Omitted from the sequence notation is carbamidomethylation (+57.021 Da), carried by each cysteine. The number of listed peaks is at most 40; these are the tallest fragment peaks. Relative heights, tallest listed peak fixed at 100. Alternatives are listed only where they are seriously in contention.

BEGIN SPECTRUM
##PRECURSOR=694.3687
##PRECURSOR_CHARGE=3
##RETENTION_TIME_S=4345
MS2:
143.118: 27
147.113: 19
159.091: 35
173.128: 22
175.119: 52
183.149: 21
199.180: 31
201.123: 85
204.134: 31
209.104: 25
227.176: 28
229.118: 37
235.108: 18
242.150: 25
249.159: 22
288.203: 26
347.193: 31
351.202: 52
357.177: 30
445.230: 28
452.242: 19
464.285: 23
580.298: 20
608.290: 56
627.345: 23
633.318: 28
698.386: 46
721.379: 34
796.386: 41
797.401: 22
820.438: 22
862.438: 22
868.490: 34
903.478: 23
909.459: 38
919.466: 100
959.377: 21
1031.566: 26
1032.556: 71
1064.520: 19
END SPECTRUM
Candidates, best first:
#1 AHVHYIVTEYGIAYLFGK | 99%
Mods: none | Formula: C101H145N23O25 | Calculated monoisotopic mass: 2080.0782 Da | Precursor error: +2.9 ppm | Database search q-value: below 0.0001 | Organism: Dreissena polymorpha
Fragment assignments:
y1 147.113
y2 204.134
y3 351.202
y4 464.285
y5 627.345
y6 698.386
y8 868.490
y9 1031.566
b2 209.104
b4 445.230
b5 608.290
b6 721.379
b7 820.438
b8-H2O 903.478
b8-H2O++ 452.242
a5 580.298
int GIA 242.150

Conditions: The sample material stems from Dreissena polymorpha. Digestion protease: trypsin. Mass spectrometer: Q Exactive HF.